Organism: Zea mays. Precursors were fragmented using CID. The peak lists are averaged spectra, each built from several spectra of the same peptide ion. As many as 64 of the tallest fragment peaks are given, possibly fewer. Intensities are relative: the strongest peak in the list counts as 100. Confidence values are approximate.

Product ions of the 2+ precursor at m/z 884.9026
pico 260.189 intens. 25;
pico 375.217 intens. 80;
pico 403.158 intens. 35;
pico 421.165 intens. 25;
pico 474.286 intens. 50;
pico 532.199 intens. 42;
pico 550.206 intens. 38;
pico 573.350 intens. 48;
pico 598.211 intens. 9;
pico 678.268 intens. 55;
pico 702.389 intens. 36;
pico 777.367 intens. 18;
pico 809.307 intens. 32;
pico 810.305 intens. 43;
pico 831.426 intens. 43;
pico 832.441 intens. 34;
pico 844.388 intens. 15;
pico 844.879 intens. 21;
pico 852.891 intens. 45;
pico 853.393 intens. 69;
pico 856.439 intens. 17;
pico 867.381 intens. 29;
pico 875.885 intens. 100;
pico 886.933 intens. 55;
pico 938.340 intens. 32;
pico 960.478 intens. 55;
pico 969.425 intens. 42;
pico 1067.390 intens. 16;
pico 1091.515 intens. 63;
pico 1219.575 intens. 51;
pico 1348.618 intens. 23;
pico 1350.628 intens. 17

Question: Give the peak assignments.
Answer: y2 +LK 260.189, y3 +D 375.217, y4 +V 474.286, y5 +V 573.350, y6 +E 702.389, y7 +E 831.426, y8 +E 960.478, y9 +M 1091.515, y10 +Q 1219.575, y11 +E 1348.618, b4 421.165, b5 +E 550.206, b6 +Q 678.268, b7 +M 809.307, b8 +E 938.340, b9 +E 1067.390, b4-H2O 403.158, b5-H2O 532.199, prec-CH4SO^2+ 852.891, prec-H2O^2+ 875.885, y7 13C 832.441, prec-CH4SO^2+ 13C 853.393

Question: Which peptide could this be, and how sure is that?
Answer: AM[+15.9949]TTEQMEEEVVDLK [almost certain, 99%]

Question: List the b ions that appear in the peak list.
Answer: b4, b5, b6, b7, b8 and b9.